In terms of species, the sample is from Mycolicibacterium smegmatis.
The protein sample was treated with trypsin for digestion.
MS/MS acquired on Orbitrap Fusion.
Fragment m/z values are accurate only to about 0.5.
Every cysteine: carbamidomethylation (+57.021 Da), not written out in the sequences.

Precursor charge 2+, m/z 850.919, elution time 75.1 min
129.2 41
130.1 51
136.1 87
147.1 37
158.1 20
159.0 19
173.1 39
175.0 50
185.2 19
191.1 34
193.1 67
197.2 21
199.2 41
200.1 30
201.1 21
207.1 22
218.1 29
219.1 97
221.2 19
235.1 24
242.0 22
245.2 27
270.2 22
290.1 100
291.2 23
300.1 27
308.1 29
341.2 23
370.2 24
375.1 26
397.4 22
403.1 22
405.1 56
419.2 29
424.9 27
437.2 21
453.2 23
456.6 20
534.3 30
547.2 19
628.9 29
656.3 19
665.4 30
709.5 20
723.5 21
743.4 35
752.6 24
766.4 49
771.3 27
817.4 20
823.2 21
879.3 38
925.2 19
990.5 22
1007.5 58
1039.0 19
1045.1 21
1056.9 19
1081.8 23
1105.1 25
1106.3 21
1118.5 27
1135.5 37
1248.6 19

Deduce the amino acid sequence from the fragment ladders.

The neutral mass calculated from the precursor m/z 850.919 and charge 2+ is 1699.823 Da.

y series, reading in from the C-terminus, initial value water plus a proton (19.018):
y1 147.1: +128.1 = K/Q
y? 405.1: +258.0 = a mass that would fit E + E
y? 534.3: +129.2 = E
y? 665.4: +131.1 = M
y? 766.4: +101.0 = T
y? 879.3: +112.9 = L/I
y? 1007.5: +128.2 = K/Q
y? 1135.5: +128.0 = K/Q
y? 1248.6: +113.1 = L/I
Interval from the last y ion to the full peptide (MH+): 452.2 = a gap of unknown composition

b series, N-terminal residue first, counted from a proton (1.007):
b2 219.1: +218.1 = perhaps A + F, or A + M(+15.99), or M + S (order unknown)
b3 290.1: +71.0 = A
b4 453.2: +163.1 = Y

The steps fix [gap 218.1]AYL(K/Q)(K/Q)LTME[gap 258.0](K/Q), where a mass stands for residues that they leave open. I and L are not distinguished.

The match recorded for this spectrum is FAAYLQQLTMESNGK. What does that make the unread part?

FA accounts for the 218.1 gap (calc. 218.106).
SNG accounts for the 258.0 gap (calc. 258.096).
Total: 1699.824 Da calculated, 1699.823 Da from the precursor.

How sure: almost certain, 99%
Annotated peaks: 290.1 b(3) | 219.1 b(2) | 136.1 Y immonium | 1007.5 y(9) | 405.1 y(4) | 130.1 y(1)-NH3 | 766.4 y(7) | 129.2 y(1)-H2O | 879.3 y(8) | 147.1 y(1) | 1135.5 y(10) | 191.1 a(2) | 665.4 y(6) | 534.3 y(5) | 1118.5 y(10)-NH3 | 300.1 y(3)-H2O | 453.2 b(4) | 1248.6 y(11)